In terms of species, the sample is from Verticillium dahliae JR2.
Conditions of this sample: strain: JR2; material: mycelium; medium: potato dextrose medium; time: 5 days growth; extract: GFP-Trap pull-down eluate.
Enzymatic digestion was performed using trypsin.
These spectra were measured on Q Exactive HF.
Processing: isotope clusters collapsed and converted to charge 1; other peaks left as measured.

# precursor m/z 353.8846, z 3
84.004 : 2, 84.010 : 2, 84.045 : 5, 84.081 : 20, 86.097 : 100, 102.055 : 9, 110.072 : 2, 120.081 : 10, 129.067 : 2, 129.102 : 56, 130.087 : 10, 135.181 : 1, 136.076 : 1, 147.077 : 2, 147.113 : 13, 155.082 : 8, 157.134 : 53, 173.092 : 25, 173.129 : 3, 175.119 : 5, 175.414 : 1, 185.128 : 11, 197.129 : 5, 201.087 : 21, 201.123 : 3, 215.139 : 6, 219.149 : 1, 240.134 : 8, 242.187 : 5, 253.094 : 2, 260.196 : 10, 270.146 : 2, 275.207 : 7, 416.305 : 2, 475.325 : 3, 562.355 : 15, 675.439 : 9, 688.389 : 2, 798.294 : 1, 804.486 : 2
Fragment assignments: imm(L/I) (86.097) | y1-H2O (129.102) | a2 (157.134) | int AE-CO (173.092) | int AE (201.087) | imm(K-NH3) (84.081) | y5 (562.355) | y1 (147.113) | b2 (185.128) | y1-NH3 (130.087) | y6 (675.439) | imm(E) (102.055) | y2 (275.207) | imm(E-H2O) (84.045) | int LK (242.187) | int IS-CO (173.129) | y4 (475.325) | int IS (201.123) | y7 (804.486)
Candidate: ALAEISSLKK
Confidence: 99%
Modified residues: none
Molecular formula: C47H86N12O15
Theoretical neutral mass: 1058.6336 Da
Precursor error: -1.5 ppm
Explained intensity: 83%
Bonds covered: 7 of 9